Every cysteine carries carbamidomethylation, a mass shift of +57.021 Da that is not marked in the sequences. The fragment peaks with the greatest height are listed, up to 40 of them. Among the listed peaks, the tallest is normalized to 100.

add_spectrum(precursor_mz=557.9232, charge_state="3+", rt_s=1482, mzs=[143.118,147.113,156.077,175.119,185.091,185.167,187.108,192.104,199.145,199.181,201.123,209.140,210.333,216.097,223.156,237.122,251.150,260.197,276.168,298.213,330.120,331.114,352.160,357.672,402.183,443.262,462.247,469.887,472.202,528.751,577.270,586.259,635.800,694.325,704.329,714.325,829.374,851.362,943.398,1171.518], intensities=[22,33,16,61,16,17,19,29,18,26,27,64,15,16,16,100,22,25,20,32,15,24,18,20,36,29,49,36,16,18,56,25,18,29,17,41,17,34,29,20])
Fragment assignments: y1 +R (175.119), y2 +T (276.168), y3 +W (462.247), y4 +D (577.270), y5 +H (714.325), y5++ (357.672), y6 +D (829.374), y7 +N (943.398), y7++ (472.202), y8++ +I (528.751), y9 +D (1171.518), y9++ (586.259), y10++ +V (635.800), y11++ +H (704.329), y11+++ (469.887), b3 +TYH (402.183), a2 (237.122), internal HVD (352.160)
Top candidate: TYHVDINDHDWTR - 99%
Modifications: none; Chemical formula: C73H102N22O24; Theoretical neutral mass: 1670.7437 Da; Error: +2.4 ppm; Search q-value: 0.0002; Source protein: Semenogelin-2 (SEMG2, Q02383); Residues: 68-80; Taxon: Homo sapiens; Observed mass: 1670.748 Da; Termini: one end was not made by the enzyme; Order not fixed by the main ion series: T1-Y2

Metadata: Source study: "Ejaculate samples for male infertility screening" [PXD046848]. Taxon: Homo sapiens. Sample details: material: whole ejaculate; clinical group: healthy normozoospermic fertile. For digestion, trypsin was used. Instrument for these spectra: Q Exactive HF.